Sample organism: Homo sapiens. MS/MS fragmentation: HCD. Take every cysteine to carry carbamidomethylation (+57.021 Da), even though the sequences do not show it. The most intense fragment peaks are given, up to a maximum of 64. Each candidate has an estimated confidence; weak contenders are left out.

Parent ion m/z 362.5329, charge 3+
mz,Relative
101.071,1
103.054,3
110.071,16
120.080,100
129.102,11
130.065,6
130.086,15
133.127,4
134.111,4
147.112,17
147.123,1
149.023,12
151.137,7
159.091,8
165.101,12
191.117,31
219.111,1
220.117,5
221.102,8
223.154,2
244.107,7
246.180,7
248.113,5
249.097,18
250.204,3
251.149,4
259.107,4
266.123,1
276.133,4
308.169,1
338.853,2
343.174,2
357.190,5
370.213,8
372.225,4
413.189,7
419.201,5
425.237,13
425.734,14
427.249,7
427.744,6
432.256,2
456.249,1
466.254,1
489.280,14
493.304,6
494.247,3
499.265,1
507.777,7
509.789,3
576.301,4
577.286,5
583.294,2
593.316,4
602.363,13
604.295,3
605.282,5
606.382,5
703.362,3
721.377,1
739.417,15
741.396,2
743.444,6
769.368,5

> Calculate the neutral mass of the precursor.
Take the m/z, subtract 1.00728, multiply what remains by 3, and you get 1084.577 Da.

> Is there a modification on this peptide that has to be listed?
Nope.

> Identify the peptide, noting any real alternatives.
AFQHLGWVK
ID confidence: very strong

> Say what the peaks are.
y1 147.112, y2 246.180, y3 432.256, y4 489.280, y5 602.363, y6 739.417, y6++ 370.213, y8++ 507.777, y8+++ 338.853, b2 219.111, y1-H2O 129.102, y1-NH3 130.086, y7-NH3++ 425.734, y8-NH3++ 499.265, a2 191.117, int(HL-CO) 223.154, int(GW) 244.107, int(HL) 251.149, int(QH) 266.123, int(FQ) 276.133, int(HLG) 308.169, int(GWV) 343.174, int(LGW) 357.190, int(FQH) 413.189, int(HLGW) 494.247, Imm-Q 101.071, Imm-H 110.071, Imm-F 120.080, Imm-W 159.091